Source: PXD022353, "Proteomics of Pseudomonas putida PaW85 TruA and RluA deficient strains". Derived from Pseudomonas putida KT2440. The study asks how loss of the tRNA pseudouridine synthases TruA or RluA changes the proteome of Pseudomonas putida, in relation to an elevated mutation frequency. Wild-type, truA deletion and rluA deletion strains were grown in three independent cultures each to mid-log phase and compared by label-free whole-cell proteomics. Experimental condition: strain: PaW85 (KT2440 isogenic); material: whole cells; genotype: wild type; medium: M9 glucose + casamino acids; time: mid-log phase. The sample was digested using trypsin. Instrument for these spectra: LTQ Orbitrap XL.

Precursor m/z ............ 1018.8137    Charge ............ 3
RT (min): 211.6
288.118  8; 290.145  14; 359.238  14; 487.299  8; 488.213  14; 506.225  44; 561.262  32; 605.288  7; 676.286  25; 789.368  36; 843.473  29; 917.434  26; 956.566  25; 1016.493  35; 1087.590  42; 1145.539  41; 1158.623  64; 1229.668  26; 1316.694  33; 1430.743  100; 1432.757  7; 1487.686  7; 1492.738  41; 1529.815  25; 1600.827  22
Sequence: ERAELGDGFQSTYIDNLEVQLDGVDDR, 90%
Formula: C129H200N36O50 | Share of listed intensity explained: 36% | Cleavages seen: 8 of 26 | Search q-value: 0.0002 | Protein match: Tim44-like domain-containing protein (PP_5353, Q88C30)
Ion assignments:
288.118  8 "?"; 290.145  14 "y2"; 359.238  14 "?"; 487.299  8 "?"; 488.213  14 "?"; 506.225  44 "internal YIDN"; 561.262  32 "y5"; 605.288  7 "?"; 676.286  25 "y6"; 789.368  36 "y7"; 843.473  29 "?"; 917.434  26 "y8"; 956.566  25 "?"; 1016.493  35 "y9"; 1087.590  42 "?"; 1145.539  41 "y10"; 1158.623  64 "?"; 1229.668  26 "?"; 1316.694  33 "?"; 1430.743  100 "?"; 1432.757  7 "?"; 1487.686  7 "y13"; 1492.738  41 "?"; 1529.815  25 "?"; 1600.827  22 "?"